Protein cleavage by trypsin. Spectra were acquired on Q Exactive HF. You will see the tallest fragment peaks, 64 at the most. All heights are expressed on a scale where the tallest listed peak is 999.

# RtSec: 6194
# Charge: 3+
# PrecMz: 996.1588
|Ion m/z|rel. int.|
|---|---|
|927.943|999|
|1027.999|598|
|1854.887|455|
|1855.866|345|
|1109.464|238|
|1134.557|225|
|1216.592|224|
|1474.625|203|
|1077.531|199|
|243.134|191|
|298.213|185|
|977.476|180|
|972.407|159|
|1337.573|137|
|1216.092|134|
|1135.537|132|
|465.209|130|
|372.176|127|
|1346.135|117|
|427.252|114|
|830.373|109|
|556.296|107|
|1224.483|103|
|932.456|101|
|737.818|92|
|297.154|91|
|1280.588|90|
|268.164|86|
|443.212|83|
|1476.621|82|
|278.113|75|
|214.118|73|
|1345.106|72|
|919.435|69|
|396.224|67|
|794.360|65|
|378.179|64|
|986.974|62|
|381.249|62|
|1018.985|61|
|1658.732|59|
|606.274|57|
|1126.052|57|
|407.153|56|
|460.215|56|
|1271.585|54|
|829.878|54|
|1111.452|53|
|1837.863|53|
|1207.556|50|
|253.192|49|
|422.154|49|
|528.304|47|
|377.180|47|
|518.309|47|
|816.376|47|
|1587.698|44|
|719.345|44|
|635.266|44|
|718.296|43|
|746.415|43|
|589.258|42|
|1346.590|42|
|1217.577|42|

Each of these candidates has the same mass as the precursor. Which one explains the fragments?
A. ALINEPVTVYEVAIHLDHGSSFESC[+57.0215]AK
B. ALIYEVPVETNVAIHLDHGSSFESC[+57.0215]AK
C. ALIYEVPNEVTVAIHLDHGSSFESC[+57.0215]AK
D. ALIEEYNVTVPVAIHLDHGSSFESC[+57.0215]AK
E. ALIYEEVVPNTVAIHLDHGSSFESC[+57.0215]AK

D
The number of matched b and y ions is 14 for A, 15 for B, 14 for C, 25 for D and 16 for E.

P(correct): 99%
Marked peaks: int NV at 214.118; int IE at 243.134; int PVA at 268.164; int YN at 278.113; b3 at 298.213; int IEE at 372.176; int YNV at 377.180; y3 at 378.179; int PVAI at 381.249; int EYN at 407.153; int EEY at 422.154; b4 at 427.252; y4 at 465.209; int PVAIH at 518.309; a5 at 528.304; b5 at 556.296; y13++ at 737.818; y14++ at 794.360; b7-NH3 at 816.376; y15++ at 829.878; y17-NH3++ at 919.435; y17++ at 927.943; b8 at 932.456; y9 at 972.407; y18++ at 977.476; y19-H2O++ at 1018.985; y19++ at 1027.999; y20++ at 1077.531; y10 at 1109.464; y21-NH3++ at 1126.052; y21++ at 1134.557; y22-NH3++ at 1207.556; y22++ at 1216.092; y22++ M+1 at 1216.592; y11 at 1224.483; y23-H2O++ at 1271.585; y23++ at 1280.588; y12 at 1337.573; y24++ at 1345.106; y13 at 1474.625; y14 at 1587.698; y15 at 1658.732; y17-NH3 at 1837.863; y17 at 1854.887